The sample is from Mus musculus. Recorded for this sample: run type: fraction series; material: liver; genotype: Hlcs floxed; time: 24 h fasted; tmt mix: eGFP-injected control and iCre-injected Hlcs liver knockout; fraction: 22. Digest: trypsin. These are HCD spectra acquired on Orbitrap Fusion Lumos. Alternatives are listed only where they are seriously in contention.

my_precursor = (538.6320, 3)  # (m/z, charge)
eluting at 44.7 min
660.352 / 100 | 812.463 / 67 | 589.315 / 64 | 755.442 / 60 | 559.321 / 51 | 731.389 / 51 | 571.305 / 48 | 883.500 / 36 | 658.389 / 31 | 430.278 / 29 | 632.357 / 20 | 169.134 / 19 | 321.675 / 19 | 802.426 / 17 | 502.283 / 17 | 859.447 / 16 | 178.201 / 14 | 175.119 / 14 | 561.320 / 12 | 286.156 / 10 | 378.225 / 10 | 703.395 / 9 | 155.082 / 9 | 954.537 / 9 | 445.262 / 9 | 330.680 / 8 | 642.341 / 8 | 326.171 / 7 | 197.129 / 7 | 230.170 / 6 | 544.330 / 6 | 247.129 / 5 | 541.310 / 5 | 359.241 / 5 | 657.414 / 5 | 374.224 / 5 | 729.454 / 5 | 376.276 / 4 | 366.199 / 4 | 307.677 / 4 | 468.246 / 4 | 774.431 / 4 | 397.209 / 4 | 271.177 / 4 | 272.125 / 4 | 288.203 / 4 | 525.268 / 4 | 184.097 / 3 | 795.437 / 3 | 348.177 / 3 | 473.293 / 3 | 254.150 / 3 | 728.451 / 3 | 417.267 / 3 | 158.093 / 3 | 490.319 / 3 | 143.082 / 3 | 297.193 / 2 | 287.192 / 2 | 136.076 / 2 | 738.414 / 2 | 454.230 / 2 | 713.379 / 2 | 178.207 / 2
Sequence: (tmt)-GSAGSAAAGPVEAAIR (prob. 99%)
Modifications: a TMT 6/10/11-plex tag on the N-terminus
Formula: C65[13C]4H117N20[15N]O23
Calculated monoisotopic mass: 1612.8736 Da
Error: +0.4 ppm
Bonds covered: 15 of 15
Taxon: Mus musculus
Order not fixed by the main ion series: none
Assigned peaks: 175.12 -> y1, 288.20 -> y2, 359.24 -> y3, 430.28 -> y4, 559.32 -> y5, 658.39 -> y6, 755.44 -> y7, 378.23 -> y7^2, 812.46 -> y8, 883.50 -> y9, 954.54 -> y10, 287.19 -> b1, 374.22 -> b2, 445.26 -> b3, 502.28 -> b4, 589.32 -> b5, 660.35 -> b6, 731.39 -> b7, 802.43 -> b8, 859.45 -> b9, 158.09 -> y1-17, 271.18 -> y2-17, 541.31 -> y5-18, 738.41 -> y7-17, 795.44 -> y8-17, 571.31 -> b5-18, 642.34 -> b6-18, 713.38 -> b7-18, 417.27 -> a3, 561.32 -> a5, 632.36 -> a6, 703.40 -> a7, 774.43 -> a8, 143.08 -> internal-AA, 155.08 -> internal-GP, 169.13 -> internal-PV-28, 197.13 -> internal-PV, 254.15 -> internal-GPV, 272.13 -> internal-EAA, 326.17 -> internal-PVE, 397.21 -> internal-PVEA, 468.25 -> internal-PVEAA, 230.17 -> whole tag